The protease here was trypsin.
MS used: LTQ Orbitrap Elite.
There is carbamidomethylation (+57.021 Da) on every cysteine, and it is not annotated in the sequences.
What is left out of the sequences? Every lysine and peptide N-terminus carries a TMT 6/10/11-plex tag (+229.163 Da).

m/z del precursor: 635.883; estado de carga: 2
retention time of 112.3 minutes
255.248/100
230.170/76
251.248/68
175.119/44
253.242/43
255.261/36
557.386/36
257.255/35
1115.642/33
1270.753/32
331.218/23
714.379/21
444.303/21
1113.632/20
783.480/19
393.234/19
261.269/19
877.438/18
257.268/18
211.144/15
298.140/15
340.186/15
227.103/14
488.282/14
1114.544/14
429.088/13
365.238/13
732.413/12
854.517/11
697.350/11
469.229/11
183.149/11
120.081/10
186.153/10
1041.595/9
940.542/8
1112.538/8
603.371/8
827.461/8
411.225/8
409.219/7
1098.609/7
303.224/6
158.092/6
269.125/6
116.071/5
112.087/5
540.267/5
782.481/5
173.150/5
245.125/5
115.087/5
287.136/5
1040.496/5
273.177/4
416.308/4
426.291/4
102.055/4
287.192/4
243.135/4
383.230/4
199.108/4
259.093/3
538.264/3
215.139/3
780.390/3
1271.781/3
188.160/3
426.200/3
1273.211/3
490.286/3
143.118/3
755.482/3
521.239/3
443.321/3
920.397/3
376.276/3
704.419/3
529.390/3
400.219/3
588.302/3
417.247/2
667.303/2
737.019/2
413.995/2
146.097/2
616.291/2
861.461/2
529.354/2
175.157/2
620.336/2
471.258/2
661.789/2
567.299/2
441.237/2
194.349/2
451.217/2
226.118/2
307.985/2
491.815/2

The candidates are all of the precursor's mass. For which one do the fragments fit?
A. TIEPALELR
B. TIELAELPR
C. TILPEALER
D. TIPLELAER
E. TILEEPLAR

(C)

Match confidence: 99%
Matched peaks: Imm-E at 102.055; Imm-R-17 at 112.087; y1-17 at 158.092; y1 at 175.119; intact tag at 230.170; y2-17 at 287.136; int(PEA) at 298.140; a1 at 303.224; b1 at 331.218; int(LPE) at 340.186; y3-17 at 400.219; int(LPEA) at 411.225; a2 at 416.308; y3 at 417.247; b2-18 at 426.291; b2 at 444.303; y4-17 at 471.258; y4 at 488.282; a3 at 529.390; int(PEALE) at 540.267; b3 at 557.386; y6-17 at 697.350; y6 at 714.379; a5 at 755.482; b5 at 783.480; y7 at 827.461; b6 at 854.517; y8 at 940.542; prec at 1270.753